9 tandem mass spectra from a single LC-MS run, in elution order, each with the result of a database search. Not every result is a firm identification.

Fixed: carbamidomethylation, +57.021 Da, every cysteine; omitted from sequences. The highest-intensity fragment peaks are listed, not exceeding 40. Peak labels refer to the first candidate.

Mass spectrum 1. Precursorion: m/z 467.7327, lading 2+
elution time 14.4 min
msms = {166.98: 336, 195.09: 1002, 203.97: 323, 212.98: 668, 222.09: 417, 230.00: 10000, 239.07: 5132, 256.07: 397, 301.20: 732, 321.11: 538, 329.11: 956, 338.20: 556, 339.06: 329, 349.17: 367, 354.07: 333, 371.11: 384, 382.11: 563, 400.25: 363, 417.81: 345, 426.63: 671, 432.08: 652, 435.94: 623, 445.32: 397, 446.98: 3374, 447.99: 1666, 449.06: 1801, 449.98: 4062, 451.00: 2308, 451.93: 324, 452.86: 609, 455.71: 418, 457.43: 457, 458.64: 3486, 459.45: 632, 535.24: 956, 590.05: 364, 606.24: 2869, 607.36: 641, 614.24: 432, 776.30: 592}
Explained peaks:
mz,ion
349.17,y3
535.24,y5
606.24,y6
776.30,y8
329.11,b4
400.25,b5
382.11,b5-18
301.20,a4
458.64,prec-18(2+)
607.36,y6 isotope
Likeliest peptide: SAGIAADSSR
Assignment confidence: 65%
Close rivals: none
Observed mass: 933.451 Da

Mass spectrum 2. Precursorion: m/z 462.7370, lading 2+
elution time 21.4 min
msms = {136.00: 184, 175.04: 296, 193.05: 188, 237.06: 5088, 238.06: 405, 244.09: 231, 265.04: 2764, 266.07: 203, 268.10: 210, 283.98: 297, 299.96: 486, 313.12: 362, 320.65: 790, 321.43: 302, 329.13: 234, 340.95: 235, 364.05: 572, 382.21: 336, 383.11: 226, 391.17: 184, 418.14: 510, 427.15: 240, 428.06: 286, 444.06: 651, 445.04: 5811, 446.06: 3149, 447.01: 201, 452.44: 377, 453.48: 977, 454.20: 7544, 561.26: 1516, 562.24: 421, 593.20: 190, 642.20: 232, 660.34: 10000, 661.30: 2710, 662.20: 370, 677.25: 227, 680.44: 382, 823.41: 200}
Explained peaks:
mz,ion
244.09,y2
561.26,y5
660.34,y6
265.04,b2
364.05,b3
642.20,y6-18
237.06,a2
453.48,prec-18(2+)
136.00,immonium Y
661.30,y6 isotope
Likeliest peptide: TYVDTTPK
Assignment confidence: 85%
Close rivals: none
Share of listed intensity explained: 49% | Observed mass: 923.459 Da | Order not fixed by the main ion series: T1-Y2, D4-T6, P7-K8

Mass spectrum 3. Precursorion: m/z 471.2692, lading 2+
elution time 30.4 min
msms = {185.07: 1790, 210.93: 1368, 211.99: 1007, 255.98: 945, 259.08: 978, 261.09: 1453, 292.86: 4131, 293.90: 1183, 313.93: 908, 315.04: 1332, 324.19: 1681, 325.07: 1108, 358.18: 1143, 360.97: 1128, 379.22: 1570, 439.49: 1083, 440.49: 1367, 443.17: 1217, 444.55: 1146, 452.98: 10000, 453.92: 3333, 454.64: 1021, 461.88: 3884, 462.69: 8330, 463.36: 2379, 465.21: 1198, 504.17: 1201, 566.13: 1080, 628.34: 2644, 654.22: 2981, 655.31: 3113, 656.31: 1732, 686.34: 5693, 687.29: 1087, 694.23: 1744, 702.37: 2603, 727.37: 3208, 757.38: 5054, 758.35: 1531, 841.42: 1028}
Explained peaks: none made
Likeliest peptide: unidentified
Observed mass: 940.524 Da

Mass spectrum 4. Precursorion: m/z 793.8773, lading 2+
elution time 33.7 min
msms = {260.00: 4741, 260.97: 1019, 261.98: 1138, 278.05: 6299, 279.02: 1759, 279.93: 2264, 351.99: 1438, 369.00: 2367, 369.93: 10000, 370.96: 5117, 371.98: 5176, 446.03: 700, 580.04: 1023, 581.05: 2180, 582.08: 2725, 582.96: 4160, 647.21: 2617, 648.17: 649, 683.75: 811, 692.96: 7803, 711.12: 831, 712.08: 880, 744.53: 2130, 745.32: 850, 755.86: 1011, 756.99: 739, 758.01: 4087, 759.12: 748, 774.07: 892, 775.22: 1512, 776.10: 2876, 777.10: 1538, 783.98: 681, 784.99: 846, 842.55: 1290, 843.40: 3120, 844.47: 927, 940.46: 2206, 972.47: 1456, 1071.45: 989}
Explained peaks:
mz,ion
647.21,y5
843.40,y7
972.47,y8
1071.45,y9
692.96,y12(2+)
940.46,b9
784.99,prec-18(2+)
648.17,y5 isotope
844.47,y7 isotope
Likeliest peptide: TTPTDVEPVPQSCR
Assignment confidence: 90%
Close rivals: none
Share of listed intensity explained: 22% | Observed mass: 1585.740 Da | Order not fixed by the main ion series: P3-D5, P8-V9, P10-R14

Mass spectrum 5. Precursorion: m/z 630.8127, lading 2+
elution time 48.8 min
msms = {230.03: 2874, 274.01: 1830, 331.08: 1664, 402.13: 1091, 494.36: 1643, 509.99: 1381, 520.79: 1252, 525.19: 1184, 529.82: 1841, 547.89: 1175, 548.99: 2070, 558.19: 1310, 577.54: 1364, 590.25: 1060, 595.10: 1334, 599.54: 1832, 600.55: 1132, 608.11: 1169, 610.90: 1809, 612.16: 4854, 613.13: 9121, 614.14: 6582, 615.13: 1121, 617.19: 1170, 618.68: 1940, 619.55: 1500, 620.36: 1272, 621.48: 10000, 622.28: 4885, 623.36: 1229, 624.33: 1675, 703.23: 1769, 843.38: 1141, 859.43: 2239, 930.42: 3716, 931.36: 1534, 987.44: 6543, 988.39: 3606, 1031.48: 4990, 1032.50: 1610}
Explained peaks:
mz,ion
230.03,y2
331.08,y3
402.13,y4
703.23,b6
859.43,b8
930.42,b9
1031.48,b10
558.19,y6 or b5-17
621.48,prec-18(2+)
931.36,b9 isotope
1032.50,b10 isotope
Likeliest peptide: FAELNQGVATPN
Assignment confidence: 50%
Close rivals: none
Observed mass: 1259.611 Da

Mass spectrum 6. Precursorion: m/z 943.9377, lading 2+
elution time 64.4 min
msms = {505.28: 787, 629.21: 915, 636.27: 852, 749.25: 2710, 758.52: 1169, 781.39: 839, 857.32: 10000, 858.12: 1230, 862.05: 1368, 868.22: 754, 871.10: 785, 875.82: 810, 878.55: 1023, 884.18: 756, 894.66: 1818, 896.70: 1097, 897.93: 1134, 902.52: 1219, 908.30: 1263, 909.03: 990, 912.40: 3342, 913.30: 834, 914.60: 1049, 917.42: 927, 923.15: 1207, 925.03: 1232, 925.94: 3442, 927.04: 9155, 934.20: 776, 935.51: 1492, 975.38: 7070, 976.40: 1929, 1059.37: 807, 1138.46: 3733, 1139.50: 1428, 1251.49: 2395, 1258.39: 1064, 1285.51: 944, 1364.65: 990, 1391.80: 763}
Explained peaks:
mz,ion
975.38,y10
1138.46,y11
1251.49,y12
1364.65,y13
878.55,y16(2+)
636.27,b5
749.25,b6
912.40,b7
505.28,b4-18
913.30,b7 isotope
976.40,y10 isotope
1139.50,y11 isotope
Likeliest peptide: MPYMLLYPNTSDAGGEK
Assignment confidence: 90%
Close rivals: none
Share of listed intensity explained: 36% | Observed mass: 1885.861 Da | Order not fixed by the main ion series: P2-M4, P8-K17

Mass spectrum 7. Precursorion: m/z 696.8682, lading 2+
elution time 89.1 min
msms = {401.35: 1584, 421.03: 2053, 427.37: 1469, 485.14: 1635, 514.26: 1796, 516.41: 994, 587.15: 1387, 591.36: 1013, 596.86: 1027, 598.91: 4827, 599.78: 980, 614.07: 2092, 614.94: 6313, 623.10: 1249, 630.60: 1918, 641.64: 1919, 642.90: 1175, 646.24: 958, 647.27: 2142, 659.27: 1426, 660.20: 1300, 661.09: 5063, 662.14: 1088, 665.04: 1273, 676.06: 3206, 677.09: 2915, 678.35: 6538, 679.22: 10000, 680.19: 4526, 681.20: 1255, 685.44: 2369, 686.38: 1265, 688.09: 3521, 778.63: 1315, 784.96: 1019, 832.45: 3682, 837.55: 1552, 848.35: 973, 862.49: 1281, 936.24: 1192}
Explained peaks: none made
Likeliest peptide: not identified
Observed mass: 1391.722 Da

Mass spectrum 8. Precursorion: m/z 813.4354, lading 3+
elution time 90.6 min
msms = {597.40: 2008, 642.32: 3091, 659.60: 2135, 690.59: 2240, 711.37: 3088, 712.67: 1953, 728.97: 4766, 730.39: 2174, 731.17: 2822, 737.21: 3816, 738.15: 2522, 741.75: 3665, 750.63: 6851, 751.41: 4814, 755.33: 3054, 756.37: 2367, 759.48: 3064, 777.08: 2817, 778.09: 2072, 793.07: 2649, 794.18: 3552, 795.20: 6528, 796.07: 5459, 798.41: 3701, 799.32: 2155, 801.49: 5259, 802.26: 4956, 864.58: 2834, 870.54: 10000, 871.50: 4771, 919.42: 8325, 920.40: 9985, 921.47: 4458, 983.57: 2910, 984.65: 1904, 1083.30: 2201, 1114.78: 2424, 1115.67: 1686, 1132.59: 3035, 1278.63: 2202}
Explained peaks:
mz,ion
597.40,y5
711.37,y6
798.41,y7
728.97,b15(2+)
864.58,b18(2+)
1083.30,b22(2+)
1132.59,b23(2+)
799.32,y7 isotope
Likeliest peptide: AGATSTYASTDFILGLASNPLLVR
Assignment confidence: 60%
Close rivals: none
Observed mass: 2437.284 Da

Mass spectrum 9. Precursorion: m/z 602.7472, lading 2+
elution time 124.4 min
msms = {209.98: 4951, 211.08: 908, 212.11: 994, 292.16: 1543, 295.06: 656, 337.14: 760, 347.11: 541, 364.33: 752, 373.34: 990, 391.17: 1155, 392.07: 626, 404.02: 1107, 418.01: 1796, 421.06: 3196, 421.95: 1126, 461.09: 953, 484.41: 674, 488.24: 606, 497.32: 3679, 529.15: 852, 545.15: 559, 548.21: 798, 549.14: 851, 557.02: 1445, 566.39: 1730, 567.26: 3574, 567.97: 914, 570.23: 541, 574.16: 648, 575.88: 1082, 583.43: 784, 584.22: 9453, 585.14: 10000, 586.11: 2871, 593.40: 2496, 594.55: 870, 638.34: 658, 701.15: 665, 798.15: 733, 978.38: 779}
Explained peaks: none made
Likeliest peptide: no peptide assigned
Observed mass: 1203.480 Da

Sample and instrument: Protein digestion was performed with trypsin. Dissociation method: CID. Fragments were measured at unit resolution, so match them within 0.5 m/z.